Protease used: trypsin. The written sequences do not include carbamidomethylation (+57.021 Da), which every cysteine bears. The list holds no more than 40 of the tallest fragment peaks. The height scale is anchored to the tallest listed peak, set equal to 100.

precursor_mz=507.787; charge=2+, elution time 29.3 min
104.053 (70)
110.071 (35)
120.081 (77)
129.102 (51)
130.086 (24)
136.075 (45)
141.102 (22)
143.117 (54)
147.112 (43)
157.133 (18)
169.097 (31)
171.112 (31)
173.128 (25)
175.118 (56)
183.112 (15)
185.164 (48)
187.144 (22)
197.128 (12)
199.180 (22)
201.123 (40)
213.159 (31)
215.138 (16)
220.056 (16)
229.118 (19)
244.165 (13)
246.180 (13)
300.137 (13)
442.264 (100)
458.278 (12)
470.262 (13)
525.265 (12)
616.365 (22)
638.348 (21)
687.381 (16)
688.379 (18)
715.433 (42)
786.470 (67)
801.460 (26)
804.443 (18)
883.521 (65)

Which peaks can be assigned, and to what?
104.053 immonium M | 129.102 y1-18 | 130.086 y1-17 | 147.112 y1 | 246.180 y2 | 300.137 b3 | 442.264 y8(2+) | 470.262 int(VQEL) | 525.265 int(PAVQE) | 616.365 y5 | 638.348 int(PAVQEL) | 715.433 y6 | 786.470 y7 | 883.521 y8

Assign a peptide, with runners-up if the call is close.
1. MPAVQELVK, probability 99%

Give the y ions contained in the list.
y1, y2, y5, y6, y7 and y8.

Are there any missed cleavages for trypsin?
Zero.

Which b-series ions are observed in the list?
b3.